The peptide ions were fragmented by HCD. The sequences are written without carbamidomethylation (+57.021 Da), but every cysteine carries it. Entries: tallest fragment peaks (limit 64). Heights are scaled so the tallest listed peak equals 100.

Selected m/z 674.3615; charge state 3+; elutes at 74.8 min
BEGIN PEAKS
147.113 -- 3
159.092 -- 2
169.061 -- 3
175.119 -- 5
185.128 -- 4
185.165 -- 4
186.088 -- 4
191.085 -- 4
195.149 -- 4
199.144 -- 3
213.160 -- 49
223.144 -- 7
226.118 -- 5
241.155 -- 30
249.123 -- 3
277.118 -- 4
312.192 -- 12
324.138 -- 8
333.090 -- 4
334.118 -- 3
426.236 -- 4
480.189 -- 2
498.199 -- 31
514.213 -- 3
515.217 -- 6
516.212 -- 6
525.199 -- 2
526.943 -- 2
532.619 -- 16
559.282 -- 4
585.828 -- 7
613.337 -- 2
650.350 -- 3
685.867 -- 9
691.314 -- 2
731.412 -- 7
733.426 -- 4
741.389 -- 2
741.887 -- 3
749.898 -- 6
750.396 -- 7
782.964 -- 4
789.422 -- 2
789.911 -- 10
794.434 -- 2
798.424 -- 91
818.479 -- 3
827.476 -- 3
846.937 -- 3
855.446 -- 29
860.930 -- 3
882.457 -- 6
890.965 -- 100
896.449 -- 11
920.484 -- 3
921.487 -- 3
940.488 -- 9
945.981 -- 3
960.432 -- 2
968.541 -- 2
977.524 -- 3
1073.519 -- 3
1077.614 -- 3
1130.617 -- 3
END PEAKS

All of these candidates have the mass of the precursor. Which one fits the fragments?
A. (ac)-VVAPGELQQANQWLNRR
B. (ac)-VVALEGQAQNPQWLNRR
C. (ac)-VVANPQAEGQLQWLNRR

It is C, (ac)-VVANPQAEGQLQWLNRR.

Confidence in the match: secure, 99%
Marked peaks: {"y15²⁺": 890.965, "y13²⁺": 798.424, "a2": 213.160, "b2": 241.155, "y14²⁺": 855.446, "b3": 312.192, "y13-NH3²⁺": 789.911, "y11²⁺": 685.867, "b2-H2O": 223.144, "y9²⁺": 585.828, "y12²⁺ isotope": 750.396, "y12²⁺": 749.898, "y15-NH3²⁺": 882.457, "int PQ": 226.118, "y1": 175.119, "int AN": 186.088, "b4": 426.236, "y14-NH3²⁺": 846.937, "y10²⁺": 650.350, "y12-NH3²⁺ isotope": 741.887, "Imm-W": 159.092, "y7-NH3": 968.541, "y12-NH3²⁺": 741.389, "y13-H2O²⁺": 789.422}